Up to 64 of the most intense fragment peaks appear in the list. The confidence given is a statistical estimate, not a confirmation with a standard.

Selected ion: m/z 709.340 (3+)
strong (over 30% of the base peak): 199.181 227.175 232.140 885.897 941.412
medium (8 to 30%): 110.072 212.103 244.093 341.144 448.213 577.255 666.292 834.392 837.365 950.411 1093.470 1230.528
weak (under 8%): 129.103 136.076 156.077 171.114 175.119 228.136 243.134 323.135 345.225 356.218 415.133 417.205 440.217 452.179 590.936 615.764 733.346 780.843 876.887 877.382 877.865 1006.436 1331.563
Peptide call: IIEPNEVTHSGDTGVETDGR, probability 0.99
Calculated monoisotopic mass: 2124.9924 Da
Matched intensity: 90%
Backbone bonds with an ion: 13 of 19
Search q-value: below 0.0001
Protein's organism: Homo sapiens
Neutral mass: 2124.998 Da
Peak assignments:
ion	m/z
y1	175.119
y2	232.140
y4	448.213
y5	577.255
y7	733.346
y8	834.392
y10	1006.436
y11	1093.470
y12	1230.528
y12 2+	615.764
y13	1331.563
y13 2+	666.292
y16 2+	837.365
y17 2+	885.897
y17 3+	590.936
y18 2+	950.411
b2	227.175
b3	356.218
y17-H2O 2+	876.887
y17-NH3 2+	877.382
y18-H2O 2+	941.412
a2	199.181
int. PN	212.103
int. IE	243.134
int. NE	244.093
int. EPN-H2O	323.135
int. EPN	341.144
immonium H	110.072

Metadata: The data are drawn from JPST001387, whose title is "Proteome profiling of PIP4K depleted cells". The sample under study is from Homo sapiens. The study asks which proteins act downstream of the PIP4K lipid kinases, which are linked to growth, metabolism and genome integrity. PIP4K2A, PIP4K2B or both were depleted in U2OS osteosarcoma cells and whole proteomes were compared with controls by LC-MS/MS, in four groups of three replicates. Experimental condition: strain: U2OS; material: cells. Digest: trypsin. Measurements were performed with Q Exactive as the instrument.